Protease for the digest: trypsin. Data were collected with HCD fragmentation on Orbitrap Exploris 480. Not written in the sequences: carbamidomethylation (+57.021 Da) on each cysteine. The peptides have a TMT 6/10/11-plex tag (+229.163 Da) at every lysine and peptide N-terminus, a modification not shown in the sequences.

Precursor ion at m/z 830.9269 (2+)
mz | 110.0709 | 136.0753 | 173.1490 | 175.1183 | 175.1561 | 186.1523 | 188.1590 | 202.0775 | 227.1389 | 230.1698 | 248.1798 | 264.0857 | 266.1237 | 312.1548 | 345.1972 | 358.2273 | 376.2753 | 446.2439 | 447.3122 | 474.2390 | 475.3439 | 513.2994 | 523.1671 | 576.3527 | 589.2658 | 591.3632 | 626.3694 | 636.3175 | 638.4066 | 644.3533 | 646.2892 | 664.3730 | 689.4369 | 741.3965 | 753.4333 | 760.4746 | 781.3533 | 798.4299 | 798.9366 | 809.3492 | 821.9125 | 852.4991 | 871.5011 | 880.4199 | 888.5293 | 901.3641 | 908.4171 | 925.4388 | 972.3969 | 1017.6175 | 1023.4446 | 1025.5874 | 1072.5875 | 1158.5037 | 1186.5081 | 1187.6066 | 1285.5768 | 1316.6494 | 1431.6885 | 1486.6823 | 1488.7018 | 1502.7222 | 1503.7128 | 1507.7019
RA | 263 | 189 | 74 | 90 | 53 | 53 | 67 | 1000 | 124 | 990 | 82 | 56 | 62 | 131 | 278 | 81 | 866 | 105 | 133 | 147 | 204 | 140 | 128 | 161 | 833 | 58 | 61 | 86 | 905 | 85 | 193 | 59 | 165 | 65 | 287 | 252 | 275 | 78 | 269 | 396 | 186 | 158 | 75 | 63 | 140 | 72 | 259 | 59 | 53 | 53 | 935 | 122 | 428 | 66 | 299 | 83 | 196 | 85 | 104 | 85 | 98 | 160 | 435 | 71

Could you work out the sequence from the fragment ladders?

The precursor's neutral mass is 1659.839 Da, given m/z 830.9269 and charge 2+.

The y series is read from the C-terminus and starts from water plus a proton (19.018):
y1 376.2753: +357.2575 = K(+229.16)
y2 475.3439: +99.0686 = V
y3 638.4066: +163.0627 = Y
y4 753.4333: +115.0267 = possibly D
y5 852.4991: +99.0658 = V
y7 1072.5875: +220.0884 = a gap that could be G + Y
y8 1187.6066: +115.0191 = D
y9 1316.6494: +129.0428 = E
Intact peptide (MH+) less the final y ion: 344.20 = D with the terminal +229.16

The b series is read from the N-terminus and starts from a proton (1.007):
b1 345.1972: +344.1899 = D with the terminal +229.16
b2 474.2390: +129.0418 = E
b3 589.2658: +115.0268 = D
b4 646.2892: +57.0234 = G
b5 809.3492: +163.0600 = Y
b6 908.4171: +99.0679 = V
b7 1023.4446: +115.0275 = possibly D
b8 1186.5081: +163.0635 = Y
b9 1285.5768: +99.0687 = V
Delta (MH+ - H2O - last b): 357.26 = K(+229.16)

These singly charged ions give only part of the sequence: DEDGYV(115.0275 Da)YVK.

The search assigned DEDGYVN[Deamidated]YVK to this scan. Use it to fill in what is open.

Gap 115.0275 -> N[Deamidated] (115.027)
Peptide mass: 1659.840 Da (calculated).

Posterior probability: 99%
Peak assignments: [(136.0753, "immonium Y"), (230.1698, "intact tag"), (345.1972, "b1+"), (376.2753, "y1+"), (446.2439, "a2+"), (474.2390, "b2+"), (475.3439, "y2+"), (589.2658, "b3+"), (638.4066, "y3+"), (646.2892, "b4+"), (753.4333, "y4+"), (781.3533, "a5+"), (809.3492, "b5+"), (852.4991, "y5+"), (880.4199, "a6+"), (908.4171, "b6+"), (1023.4446, "b7+"), (1072.5875, "y7+"), (1186.5081, "b8+"), (1187.6066, "y8+"), (1285.5768, "b9+"), (1316.6494, "y9+")]